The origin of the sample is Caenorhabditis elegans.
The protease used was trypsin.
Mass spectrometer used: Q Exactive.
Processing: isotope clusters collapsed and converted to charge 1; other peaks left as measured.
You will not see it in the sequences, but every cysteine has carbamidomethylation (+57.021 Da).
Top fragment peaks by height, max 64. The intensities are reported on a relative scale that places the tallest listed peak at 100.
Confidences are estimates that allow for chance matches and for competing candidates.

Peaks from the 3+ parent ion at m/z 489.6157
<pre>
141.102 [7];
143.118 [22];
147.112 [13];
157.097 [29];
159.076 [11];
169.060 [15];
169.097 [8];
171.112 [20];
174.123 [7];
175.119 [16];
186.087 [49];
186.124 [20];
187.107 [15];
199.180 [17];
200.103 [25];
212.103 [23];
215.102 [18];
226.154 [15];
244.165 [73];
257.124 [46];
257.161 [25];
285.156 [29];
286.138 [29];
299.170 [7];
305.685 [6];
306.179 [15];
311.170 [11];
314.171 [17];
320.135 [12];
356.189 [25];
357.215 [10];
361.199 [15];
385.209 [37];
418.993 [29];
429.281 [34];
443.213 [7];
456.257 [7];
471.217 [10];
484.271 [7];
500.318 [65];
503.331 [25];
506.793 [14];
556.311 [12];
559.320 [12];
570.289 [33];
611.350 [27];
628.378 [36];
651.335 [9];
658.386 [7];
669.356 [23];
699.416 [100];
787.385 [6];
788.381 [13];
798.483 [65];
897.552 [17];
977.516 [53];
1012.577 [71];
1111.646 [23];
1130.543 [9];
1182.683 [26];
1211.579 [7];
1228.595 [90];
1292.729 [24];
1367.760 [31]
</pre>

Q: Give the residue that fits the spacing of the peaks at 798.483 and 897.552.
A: A gap of 99.069 fits valine (V), residue mass 99.068.

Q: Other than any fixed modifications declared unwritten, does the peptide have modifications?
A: No modifications to list.

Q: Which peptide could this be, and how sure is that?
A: VGQAVDVVAQAGKPK
Chance of being right: 99%

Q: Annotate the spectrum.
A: 143.118 (int AV-CO) | 147.112 (y1+) | 157.097 (b2+) | 171.112 (int AV) | 186.087 (int GQ) | 186.124 (int GK) | 187.107 (int VD-CO) | 200.103 (int QA) | 215.102 (int VD) | 226.154 (y2-H2O+) | 244.165 (y2+) | 257.124 (int GQA) | 257.161 (a3+) | 285.156 (b3+) | 286.138 (int AVD) | 299.170 (int QAV) | 306.179 (y6-NH3++) | 314.171 (int VDV) | 356.189 (b4+) | 385.209 (int AVDV) | 429.281 (y4+) | 500.318 (y5+) | 506.793 (y10++) | 570.289 (b6+) | 611.350 (y6-NH3+) | 628.378 (y6+) | 669.356 (b7+) | 699.416 (y7+) | 798.483 (y8+) | 897.552 (y9+) | 1012.577 (y10+) | 1111.646 (y11+) | 1182.683 (y12+) | 1292.729 (y13-H2O+) | 1367.760 (y14+)

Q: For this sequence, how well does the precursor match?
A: Calculation gives m/z 489.6157, hence an error of 0.0 ppm.

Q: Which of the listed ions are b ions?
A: b2, b3, b4, b6 and b7.

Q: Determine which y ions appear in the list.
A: y1, y2, y4, y5, y6, y7, y8, y9, y10, y11, y12 and y14.

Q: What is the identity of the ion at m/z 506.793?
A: m/z 506.793: y10++, the last 10 residues (DVVAQAGKPK), charge 2+.